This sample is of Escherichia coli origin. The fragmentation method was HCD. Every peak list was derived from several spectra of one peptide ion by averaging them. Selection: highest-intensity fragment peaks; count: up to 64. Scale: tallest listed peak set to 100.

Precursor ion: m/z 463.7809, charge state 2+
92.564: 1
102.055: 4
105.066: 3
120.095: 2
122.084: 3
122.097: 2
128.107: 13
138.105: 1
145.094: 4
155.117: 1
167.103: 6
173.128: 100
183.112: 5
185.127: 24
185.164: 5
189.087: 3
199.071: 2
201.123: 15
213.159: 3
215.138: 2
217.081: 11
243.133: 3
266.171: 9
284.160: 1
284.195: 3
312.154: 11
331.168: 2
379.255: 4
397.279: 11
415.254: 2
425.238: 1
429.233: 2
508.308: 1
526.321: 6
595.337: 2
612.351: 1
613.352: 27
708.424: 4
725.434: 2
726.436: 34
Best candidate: SILSELVR[+10.0083]
Estimated confidence: 0.99
Mods: a heavy SILAC label on R8
Formula: C34[13C]6H73N7[15N]4O13
Calculated monoisotopic mass: 925.5472 Da
Backbone bonds with an ion: 6 of 7
From protein: Large ribosomal subunit protein uL4 (rplD, P60723)
Interpreted peaks:
| m/z | ion |
|---|---|
| 185.127 | y1 |
| 284.195 | y2 |
| 397.279 | y3 |
| 526.321 | y4 |
| 613.352 | y5 |
| 726.436 | y6 |
| 201.123 | b2 |
| 508.308 | y4-H2O |
| 595.337 | y5-H2O |
| 708.424 | y6-H2O |
| 183.112 | b2-H2O |
| 173.128 | a2 |
| 185.164 | int. LV-CO |
| 189.087 | int. SE-CO |
| 199.071 | int. SE-H2O |
| 213.159 | int. LV |
| 215.138 | int. EL-CO |
| 217.081 | int. SE |
| 243.133 | int. EL |
| 429.233 | int. SELV |
| 102.055 | imm E |